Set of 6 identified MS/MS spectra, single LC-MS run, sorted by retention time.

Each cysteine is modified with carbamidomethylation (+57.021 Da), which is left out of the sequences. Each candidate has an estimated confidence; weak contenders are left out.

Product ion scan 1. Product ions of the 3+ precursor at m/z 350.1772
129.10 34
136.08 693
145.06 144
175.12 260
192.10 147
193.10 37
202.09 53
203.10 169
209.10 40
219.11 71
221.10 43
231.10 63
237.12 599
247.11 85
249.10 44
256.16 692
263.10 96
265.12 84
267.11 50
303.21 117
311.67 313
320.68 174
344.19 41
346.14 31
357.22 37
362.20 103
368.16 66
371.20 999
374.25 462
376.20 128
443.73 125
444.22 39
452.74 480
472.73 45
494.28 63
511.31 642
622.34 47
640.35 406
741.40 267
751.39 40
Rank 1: (+43.01)-TYTEHAKR
Reliability: firm, 99%
Peak assignments:
- 175.12: y1
- 303.21: y2
- 374.25: y3
- 511.31: y4
- 256.16: y4++
- 640.35: y5
- 320.68: y5++
- 741.40: y6
- 371.20: y6++
- 452.74: y7++
- 145.06: b1
- 357.22: y3-NH3
- 494.28: y4-NH3
- 622.34: y5-H2O
- 311.67: y5-H2O++
- 362.20: y6-H2O++
- 443.73: y7-H2O++
- 444.22: y7-NH3++
- 203.10: int. TE-CO
- 209.10: int. HA
- 231.10: int. TE
- 237.12: int. YT-CO
- 247.11: int. YT-H2O
- 249.10: int. EH-H2O
- 265.12: int. YT
- 267.11: int. EH
- 368.16: int. TEH
- 136.08: Imm-Y

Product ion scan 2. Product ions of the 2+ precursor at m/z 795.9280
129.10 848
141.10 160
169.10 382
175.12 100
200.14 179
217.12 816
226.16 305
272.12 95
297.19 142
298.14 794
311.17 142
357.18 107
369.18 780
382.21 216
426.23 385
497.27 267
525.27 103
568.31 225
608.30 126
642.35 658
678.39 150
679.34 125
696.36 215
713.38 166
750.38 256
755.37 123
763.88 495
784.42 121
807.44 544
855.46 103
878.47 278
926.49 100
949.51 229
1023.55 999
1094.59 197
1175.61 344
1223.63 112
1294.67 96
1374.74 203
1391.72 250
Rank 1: AKPAEAPAAAAPKAEPT
Reliability: firm, 99%
Peak assignments:
- 217.12: y2
- 642.35: y6
- 713.38: y7
- 784.42: y8
- 855.46: y9
- 926.49: y10
- 1023.55: y11
- 1094.59: y12
- 1223.63: y13
- 1294.67: y14
- 1391.72: y15
- 696.36: y15++
- 200.14: b2
- 297.19: b3
- 497.27: b5
- 568.31: b6
- 807.44: b9
- 878.47: b10
- 949.51: b11
- 1374.74: b15
- 141.10: int. PA-CO
- 169.10: int. PA
- 226.16: int. KP
- 272.12: int. AEA
- 298.14: int. PAE
- 311.17: int. APAA
- 369.18: int. PAEA
- 382.21: int. PAAAA
- 426.23: int. KPAE

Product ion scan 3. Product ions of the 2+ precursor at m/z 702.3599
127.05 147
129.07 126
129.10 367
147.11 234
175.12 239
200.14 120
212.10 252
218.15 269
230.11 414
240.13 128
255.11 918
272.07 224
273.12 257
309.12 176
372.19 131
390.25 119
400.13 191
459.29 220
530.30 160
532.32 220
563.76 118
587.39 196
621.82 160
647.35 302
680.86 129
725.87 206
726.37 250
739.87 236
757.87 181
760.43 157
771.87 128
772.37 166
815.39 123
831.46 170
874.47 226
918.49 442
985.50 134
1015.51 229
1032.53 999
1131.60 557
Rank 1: (+43.01)-TQVNSEDKGALAK
Reliability: firm, 99%
Peak assignments:
- 147.11: y1
- 218.15: y2
- 459.29: y5
- 587.39: y6
- 831.46: y8
- 918.49: y9
- 1032.53: y10
- 1131.60: y11
- 273.12: b2
- 372.19: b3
- 129.10: y1-H2O
- 200.14: y2-H2O
- 1015.51: y10-NH3
- 621.82: y12-NH3++
- 255.11: b2-H2O
- 129.07: int. GA

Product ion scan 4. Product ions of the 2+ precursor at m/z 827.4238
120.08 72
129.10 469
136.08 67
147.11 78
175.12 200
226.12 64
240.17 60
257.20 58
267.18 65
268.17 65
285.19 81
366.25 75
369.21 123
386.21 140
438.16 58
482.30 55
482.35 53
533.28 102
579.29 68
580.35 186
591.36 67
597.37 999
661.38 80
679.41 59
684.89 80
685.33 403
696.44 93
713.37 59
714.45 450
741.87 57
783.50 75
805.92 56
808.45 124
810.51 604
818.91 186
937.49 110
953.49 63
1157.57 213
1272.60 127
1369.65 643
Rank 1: (+43.01)-KLPDGYEFKFPNR
Reliability: firm, 99%
Peak assignments:
- 175.12: y1
- 386.21: y3
- 533.28: y4
- 661.38: y5
- 808.45: y6
- 937.49: y7
- 1157.57: y9
- 579.29: y9++
- 1272.60: y10
- 1369.65: y11
- 685.33: y11++
- 741.87: y12++
- 285.19: b2
- 267.18: b2-H2O
- 268.17: b2-NH3
- 257.20: a2
- 818.91: parent-NH3++
- 120.08: Imm-F
- 136.08: Imm-Y

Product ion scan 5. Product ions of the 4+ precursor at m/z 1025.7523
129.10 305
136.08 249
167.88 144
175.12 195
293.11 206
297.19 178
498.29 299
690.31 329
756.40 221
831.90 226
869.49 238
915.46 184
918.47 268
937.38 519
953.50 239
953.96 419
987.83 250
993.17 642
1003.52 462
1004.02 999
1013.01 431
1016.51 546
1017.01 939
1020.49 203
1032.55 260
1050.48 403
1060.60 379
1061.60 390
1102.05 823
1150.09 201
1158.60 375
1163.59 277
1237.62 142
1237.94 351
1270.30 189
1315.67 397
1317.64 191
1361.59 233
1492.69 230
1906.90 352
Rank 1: YEPPPSNDEEALQNSILPAKPFPNSNSMYIDRPPSGK
Reliability: good, 90%
Peak assignments:
- 756.40: y7
- 869.49: y8
- 1032.55: y9
- 1163.59: y10
- 831.90: y15++
- 1906.90: y17
- 953.96: y17++
- 1102.05: y20++
- 1158.60: y21++
- 1315.67: y24++
- 1237.62: y34+++
- 293.11: b2
- 129.10: y1-H2O
- 1150.09: y21-NH3++
- 297.19: int. PAK
- 136.08: Imm-Y
- 1237.94: y34+++ iso1

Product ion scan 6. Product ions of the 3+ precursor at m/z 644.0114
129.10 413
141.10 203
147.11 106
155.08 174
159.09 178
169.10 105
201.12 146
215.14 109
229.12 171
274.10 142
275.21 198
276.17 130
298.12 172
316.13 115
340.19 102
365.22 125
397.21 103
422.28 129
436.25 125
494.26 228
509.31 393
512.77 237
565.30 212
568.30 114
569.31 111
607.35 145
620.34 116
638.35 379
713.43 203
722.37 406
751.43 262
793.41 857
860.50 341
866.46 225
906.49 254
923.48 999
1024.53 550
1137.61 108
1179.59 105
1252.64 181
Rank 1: APGPLELDLTGDLESFKK
Reliability: firm, 98%
Peak assignments:
- 147.11: y1
- 275.21: y2
- 422.28: y3
- 509.31: y4
- 638.35: y5
- 751.43: y6
- 866.46: y7
- 923.48: y8
- 1024.53: y9
- 512.77: y9++
- 1137.61: y10
- 569.31: y10++
- 1252.64: y11
- 169.10: b2
- 436.25: b5
- 565.30: b6
- 793.41: b8
- 906.49: b9
- 1179.59: b12
- 129.10: y1-H2O
- 620.34: y5-H2O
- 141.10: a2
- 155.08: int. PG
- 201.12: int. LD-CO
- 215.14: int. LT
- 229.12: int. LD
- 274.10: int. TGD
- 276.17: int. FK
- 340.19: int. PLE
- 365.22: int. PGPL
- 397.21: int. GPLE
- 494.26: int. PGPLE
- 568.30: int. PLELD
- 607.35: int. PGPLEL

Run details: Organism of origin: Homo sapiens. Sample conditions: clinical group: histologically normal; time: adult; material: natural killer cells; extract: basic reversed-phase peptide fractionation; method: basic reversed-phase fractionation, LTQ Orbitrap Elite; fraction: 03. The spectra were recorded with HCD fragmentation.